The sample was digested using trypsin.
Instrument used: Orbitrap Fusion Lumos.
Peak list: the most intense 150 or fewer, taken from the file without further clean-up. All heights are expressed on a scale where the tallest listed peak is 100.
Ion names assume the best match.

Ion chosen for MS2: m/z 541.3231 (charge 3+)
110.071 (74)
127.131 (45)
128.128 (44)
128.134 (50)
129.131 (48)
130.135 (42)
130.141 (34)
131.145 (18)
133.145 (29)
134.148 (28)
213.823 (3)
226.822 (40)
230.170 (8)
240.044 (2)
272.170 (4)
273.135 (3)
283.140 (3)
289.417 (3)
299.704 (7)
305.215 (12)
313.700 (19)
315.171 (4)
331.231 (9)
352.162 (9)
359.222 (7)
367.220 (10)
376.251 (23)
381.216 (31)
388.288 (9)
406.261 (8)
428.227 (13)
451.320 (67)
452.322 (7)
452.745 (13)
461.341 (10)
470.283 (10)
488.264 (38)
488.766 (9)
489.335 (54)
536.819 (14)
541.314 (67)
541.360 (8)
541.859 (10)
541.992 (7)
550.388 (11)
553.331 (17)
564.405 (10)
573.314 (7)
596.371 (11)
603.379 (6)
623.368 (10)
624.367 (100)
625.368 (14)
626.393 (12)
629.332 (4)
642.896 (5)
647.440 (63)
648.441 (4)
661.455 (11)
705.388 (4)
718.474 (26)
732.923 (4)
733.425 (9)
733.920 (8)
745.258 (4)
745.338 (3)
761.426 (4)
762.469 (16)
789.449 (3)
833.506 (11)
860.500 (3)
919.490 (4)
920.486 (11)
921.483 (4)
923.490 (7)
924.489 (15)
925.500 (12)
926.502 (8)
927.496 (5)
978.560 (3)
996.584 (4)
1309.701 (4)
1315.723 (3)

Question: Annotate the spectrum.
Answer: y1 = 451.320, y2 = 550.388, y3 = 647.440, y4 = 762.469, b1 = 406.261, b2 = 553.331, b3 = 624.367, b4 = 761.426, b4^2+ = 381.216, b5 = 860.500, b6^2+ = 488.264, a3 = 596.371, internal HVD = 352.162, imm H = 110.071, whole tag = 305.215, reporter ion = 127.131, reporter ion = 128.128, reporter ion = 128.134, reporter ion = 129.131, reporter ion = 130.135, reporter ion = 130.141, reporter ion = 131.145, reporter ion = 133.145, reporter ion = 134.148, y1 13C = 452.322, b6^2+ 13C = 488.766, b3 13C = 625.368, y3 13C = 648.441

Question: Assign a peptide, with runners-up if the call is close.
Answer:
1) [+304.2071]-TFAHVDPVK[+304.2071], 0.99

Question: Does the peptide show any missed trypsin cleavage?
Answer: None were missed.

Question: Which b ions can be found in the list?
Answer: b1, b2, b3, b4, b5 and b6.